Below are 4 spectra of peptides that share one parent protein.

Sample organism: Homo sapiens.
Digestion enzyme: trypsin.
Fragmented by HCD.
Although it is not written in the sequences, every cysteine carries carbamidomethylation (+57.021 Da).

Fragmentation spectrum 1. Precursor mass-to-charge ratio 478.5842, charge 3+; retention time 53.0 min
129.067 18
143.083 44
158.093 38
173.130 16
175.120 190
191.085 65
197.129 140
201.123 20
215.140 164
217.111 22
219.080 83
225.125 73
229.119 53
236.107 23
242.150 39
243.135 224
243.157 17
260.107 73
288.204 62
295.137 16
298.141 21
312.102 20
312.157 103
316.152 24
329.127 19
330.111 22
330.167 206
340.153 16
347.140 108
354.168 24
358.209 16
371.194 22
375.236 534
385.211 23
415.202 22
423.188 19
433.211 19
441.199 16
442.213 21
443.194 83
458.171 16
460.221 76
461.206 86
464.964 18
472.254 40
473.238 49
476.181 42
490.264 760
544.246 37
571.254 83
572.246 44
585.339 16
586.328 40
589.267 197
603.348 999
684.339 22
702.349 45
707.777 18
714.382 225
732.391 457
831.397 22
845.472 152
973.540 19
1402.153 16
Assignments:
158.093	y1-NH3
173.130	internal SL-CO
175.120	y1
191.085	internal SM-CO
201.123	internal SL
215.140	a2
219.080	internal SM
225.125	b2-H2O
229.119	internal LD
242.150	internal QL
243.135	b2
260.107	internal MQ
288.204	y2
298.141	internal LDS-H2O
312.157	b3-H2O
316.152	internal LDS
329.127	internal SMQ-H2O
330.167	b3
347.140	internal SMQ
358.209	y3-NH3
371.194	internal QLE
375.236	y3
433.211	a4
443.194	b4-H2O
460.221	internal SMQL
461.206	b4
472.254	y4-H2O
473.238	y4-NH3
476.181	internal ESMQ
490.264	y4
571.254	b5-H2O
572.246	b5-NH3
585.339	y5-H2O
589.267	b5
603.348	y5
684.339	b6-H2O
702.349	b6
714.382	y6-H2O
732.391	y6
831.397	b7
845.472	y7
973.540	y8
Leading candidate: LESMQLELDSLR, probability 99%

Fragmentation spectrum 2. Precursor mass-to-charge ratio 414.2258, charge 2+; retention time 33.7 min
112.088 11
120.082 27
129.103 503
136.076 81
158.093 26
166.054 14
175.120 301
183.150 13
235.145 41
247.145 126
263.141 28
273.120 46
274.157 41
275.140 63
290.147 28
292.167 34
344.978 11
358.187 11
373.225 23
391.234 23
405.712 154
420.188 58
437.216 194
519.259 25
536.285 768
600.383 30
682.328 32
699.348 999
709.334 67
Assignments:
112.088	imm R-NH3
120.082	imm F
136.076	imm Y
158.093	y1-NH3
175.120	y1
235.145	internal YV-CO
247.145	internal VF
263.141	internal YV
273.120	y2-NH3
274.157	b2-H2O
275.140	b2-NH3
290.147	y2
292.167	b2
373.225	b3-H2O
391.234	b3
405.712	p-NH3 2+
420.188	y3-NH3
437.216	y3
519.259	y4-NH3
536.285	y4
682.328	y5-NH3
699.348	y5
Leading candidate: KYVFDR, probability 99%

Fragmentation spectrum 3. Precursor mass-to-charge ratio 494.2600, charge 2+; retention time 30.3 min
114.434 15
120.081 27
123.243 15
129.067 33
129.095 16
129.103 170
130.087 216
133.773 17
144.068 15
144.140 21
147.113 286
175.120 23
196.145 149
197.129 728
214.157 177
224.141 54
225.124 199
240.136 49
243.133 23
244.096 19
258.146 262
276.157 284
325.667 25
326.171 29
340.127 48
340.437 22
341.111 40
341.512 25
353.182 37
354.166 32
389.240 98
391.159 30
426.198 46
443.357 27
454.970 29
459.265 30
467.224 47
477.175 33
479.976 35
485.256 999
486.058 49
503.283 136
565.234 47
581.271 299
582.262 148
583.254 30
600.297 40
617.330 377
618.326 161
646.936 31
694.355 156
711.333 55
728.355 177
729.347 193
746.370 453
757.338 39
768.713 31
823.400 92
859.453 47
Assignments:
129.103	y1-H2O
130.087	y1-NH3
147.113	y1
214.157	a2
224.141	b2-H2O
225.124	b2-NH3
243.133	internal LE
244.096	internal EN
258.146	y2-H2O
276.157	y2
353.182	b3-H2O
354.166	b3-NH3
389.240	y3
467.224	b4-H2O
485.256	p-H2O 2+
503.283	y4
581.271	b5-H2O
600.297	y5-NH3
617.330	y5
694.355	b6-H2O
728.355	y6-H2O
729.347	y6-NH3
746.370	y6
823.400	b7-H2O
859.453	y7
Leading candidate: QLENNIEK, probability 99%

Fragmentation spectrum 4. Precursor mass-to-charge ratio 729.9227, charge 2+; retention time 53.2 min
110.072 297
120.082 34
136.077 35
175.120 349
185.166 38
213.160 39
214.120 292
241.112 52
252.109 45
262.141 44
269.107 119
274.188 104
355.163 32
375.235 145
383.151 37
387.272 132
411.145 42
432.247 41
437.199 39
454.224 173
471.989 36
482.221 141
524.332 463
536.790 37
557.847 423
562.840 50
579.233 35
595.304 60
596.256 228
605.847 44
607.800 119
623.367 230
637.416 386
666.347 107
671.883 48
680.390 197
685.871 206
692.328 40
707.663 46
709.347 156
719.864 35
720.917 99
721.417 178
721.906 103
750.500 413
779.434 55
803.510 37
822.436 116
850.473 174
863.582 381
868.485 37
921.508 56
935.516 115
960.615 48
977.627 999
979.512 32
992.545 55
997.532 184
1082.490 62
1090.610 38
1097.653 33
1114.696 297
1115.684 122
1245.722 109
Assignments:
110.072	imm H
175.120	y1
185.166	internal LV-CO
213.160	internal LV
214.120	b2
241.112	internal MH-CO
252.109	internal HN
269.107	internal MH
274.188	y2
383.151	internal NMH
387.272	y3
454.224	a4
482.221	b4
524.332	y4
536.790	b9 2+
557.847	y9 2+
579.233	b5-NH3
596.256	b5
623.367	y10 2+
637.416	y5
671.883	y11-NH3 2+
680.390	y11 2+
709.347	b6
720.917	p-H2O 2+
721.417	p-NH3 2+
750.500	y6
822.436	b7
863.582	y7
935.516	b8
977.627	y8
1097.653	y9-NH3
1114.696	y9
1245.722	y10
Leading candidate: VNMHNLLIHLVR, probability 99%

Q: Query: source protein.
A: Coiled-coil domain-containing protein 183 (CCDC183, Q5T5S1).

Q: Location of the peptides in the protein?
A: KYVFDR (98-103), VNMHNLLIHLVR (104-115), LESMQLELDSLR (121-132), QLENNIEK (150-157).

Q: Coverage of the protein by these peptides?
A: In residues: 38 of 534, or 7%.